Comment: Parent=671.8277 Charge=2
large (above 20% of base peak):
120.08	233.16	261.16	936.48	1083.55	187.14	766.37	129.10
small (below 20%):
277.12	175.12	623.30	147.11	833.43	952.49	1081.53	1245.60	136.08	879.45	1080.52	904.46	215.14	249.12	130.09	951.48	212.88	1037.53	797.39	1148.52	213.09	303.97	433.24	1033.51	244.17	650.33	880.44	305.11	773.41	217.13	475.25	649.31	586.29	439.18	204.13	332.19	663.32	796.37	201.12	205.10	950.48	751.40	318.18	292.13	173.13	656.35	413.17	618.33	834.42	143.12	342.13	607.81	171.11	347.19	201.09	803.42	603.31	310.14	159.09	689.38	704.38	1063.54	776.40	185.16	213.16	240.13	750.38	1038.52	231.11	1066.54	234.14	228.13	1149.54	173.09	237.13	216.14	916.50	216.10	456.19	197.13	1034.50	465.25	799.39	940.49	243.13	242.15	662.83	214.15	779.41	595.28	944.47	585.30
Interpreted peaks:
y1: 175.12
y5: 618.33
y6: 689.38
y7: 776.40
y8: 833.43
y9: 904.46
y10: 1033.51
y11: 1148.52
y12: 1245.60
y12++: 623.30
b3: 310.14
b4: 439.18
b3-H2O: 292.13
prec-H2O++: 662.83
prec-NH3++: 663.32
Match: PPDEAGSAAVC[Carbamidomethyl]LR, probable
Calculated monoisotopic mass: 1341.6347 Da
Cleavages seen: 9 of 12
Protein: Fascin (FSCN1, Q16658)
Residues: 51-63
Organism: Homo sapiens
Residues the ladder does not order: A9-L12

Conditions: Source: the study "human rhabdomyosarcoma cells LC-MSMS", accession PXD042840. Origin (species): Homo sapiens. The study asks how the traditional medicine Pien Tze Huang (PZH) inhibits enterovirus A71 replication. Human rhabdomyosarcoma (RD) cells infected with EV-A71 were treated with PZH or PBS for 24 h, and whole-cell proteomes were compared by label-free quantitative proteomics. Sample conditions: run type: blank. The peptides come from proteins digested with trypsin. Spectra were recorded on Q Exactive HF using HCD fragmentation.